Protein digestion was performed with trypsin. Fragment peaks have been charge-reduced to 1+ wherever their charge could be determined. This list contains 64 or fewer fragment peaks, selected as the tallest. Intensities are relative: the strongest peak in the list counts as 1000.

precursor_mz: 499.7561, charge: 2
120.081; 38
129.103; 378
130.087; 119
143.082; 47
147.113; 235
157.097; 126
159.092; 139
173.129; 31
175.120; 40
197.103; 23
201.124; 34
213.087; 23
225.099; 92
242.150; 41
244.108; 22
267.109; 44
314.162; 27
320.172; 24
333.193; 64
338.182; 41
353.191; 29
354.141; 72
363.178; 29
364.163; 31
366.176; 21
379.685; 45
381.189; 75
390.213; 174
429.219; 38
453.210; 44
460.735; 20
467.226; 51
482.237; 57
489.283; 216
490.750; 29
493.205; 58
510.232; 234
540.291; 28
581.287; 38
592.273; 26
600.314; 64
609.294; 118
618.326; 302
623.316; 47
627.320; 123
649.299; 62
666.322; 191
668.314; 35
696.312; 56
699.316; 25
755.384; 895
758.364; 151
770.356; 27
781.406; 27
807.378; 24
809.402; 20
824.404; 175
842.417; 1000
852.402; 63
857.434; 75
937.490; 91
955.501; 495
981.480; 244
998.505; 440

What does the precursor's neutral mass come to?
The expression (m/z − 1.00728) × 2 evaluates to 997.498 Da.

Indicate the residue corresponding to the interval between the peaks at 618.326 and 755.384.
The peaks are 137.058 apart, matching histidine (H) with residue mass 137.059.

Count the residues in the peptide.
It contains 8 residues.

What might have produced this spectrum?
[+43.0058]-LSHEVGWK
Chance of being right: 0.85
Alternatives: none close

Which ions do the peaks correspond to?
129.103 a1+
130.087 y1-NH3+
147.113 y1+
157.097 b1+
159.092 imm. W
197.103 int(SH-CO)
225.099 int(SH)
244.108 int(GW)
267.109 int(HE)
333.193 y2+
353.191 a3+
354.141 int(SHE)
363.178 b3-H2O+
366.176 int(HEV)
381.189 b3+
390.213 y3+
453.210 int(SHEV)
482.237 a4+
489.283 y4+
490.750 precursor-H2O++
510.232 b4+
600.314 y5-H2O+
618.326 y5+
666.322 b6+
755.384 y6+
824.404 y7-H2O+
842.417 y7+
852.402 b7+
998.505 precursor+